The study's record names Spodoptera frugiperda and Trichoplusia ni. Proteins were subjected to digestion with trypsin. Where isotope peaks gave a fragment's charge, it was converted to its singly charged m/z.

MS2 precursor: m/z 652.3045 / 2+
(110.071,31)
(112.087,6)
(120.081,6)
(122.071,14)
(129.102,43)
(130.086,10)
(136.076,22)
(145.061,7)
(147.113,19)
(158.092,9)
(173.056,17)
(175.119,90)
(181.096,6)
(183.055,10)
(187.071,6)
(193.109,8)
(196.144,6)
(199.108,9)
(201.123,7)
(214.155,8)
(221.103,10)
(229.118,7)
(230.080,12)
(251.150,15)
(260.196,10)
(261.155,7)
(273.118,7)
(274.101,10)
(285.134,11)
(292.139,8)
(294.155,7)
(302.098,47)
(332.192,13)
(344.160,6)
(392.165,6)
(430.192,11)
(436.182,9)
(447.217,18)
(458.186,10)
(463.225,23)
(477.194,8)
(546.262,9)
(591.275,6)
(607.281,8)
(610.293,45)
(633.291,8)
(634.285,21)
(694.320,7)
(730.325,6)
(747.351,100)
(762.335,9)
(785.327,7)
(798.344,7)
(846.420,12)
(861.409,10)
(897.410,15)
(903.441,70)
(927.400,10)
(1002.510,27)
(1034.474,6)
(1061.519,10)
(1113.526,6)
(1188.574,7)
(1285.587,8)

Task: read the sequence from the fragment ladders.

Precursor at m/z 652.3045 and 2+, hence neutral mass 1302.594 Da.

y ladder as read from the C-terminus, with water plus a proton (19.018) as the base:
y1 175.119: +156.101 = R
y? 463.225: +288.106 = perhaps C(+57.02) + K, or C(+57.02) + Q (order unknown)
y? 610.293: +147.068 = F
y? 747.351: +137.058 = H
y? 846.420: +99.069 = V
y? 903.441: +57.021 = G
y? 1002.510: +99.069 = V
y? 1188.574: +186.064 = perhaps W, or A + D, or E + G (order unknown)
MH+ exceeds the last y ion by 115.03, corresponding to possibly D

b ions: N-terminus first, starting mass one proton (1.007):
b2 173.056: +172.049 = perhaps D + G (order unknown)
b3 302.098: +129.042 = E
b? 458.186: +156.088 = perhaps R, or G + V (order unknown)
b? 694.320: +236.134 = perhaps H + V (order unknown)

From b 173.056, y 1188.574 and the neutral mass: 57.02 = G

Result: [115.03 Da]GEVGVHF[288.106 Da]R, incomplete where a mass is shown.

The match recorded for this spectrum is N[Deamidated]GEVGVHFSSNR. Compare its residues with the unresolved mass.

N[Deamidated] weighs 115.027, for the gap of 115.03.
SSN weighs 288.107, for the gap of 288.106.
Whole peptide: calculated 1302.595 Da, measured 1302.594.

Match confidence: 99%
Identified fragments:
Imm-H 110.071
Imm-R-NH3 112.087
Imm-F 120.081
a2 145.061
y1-NH3 158.092
b2 173.056
y1 175.119
internal GE 187.071
internal EV-CO 201.123
internal EV 229.118
a3 274.101
internal HF 285.134
internal GVH 294.155
b3 302.098
a5 430.192
internal FSSN 436.182
b5 458.186
y4 463.225
y5 610.293
b7 694.320
y6-NH3 730.325
y6 747.351
y7 846.420
y8 903.441
y9 1002.510
y11 1188.574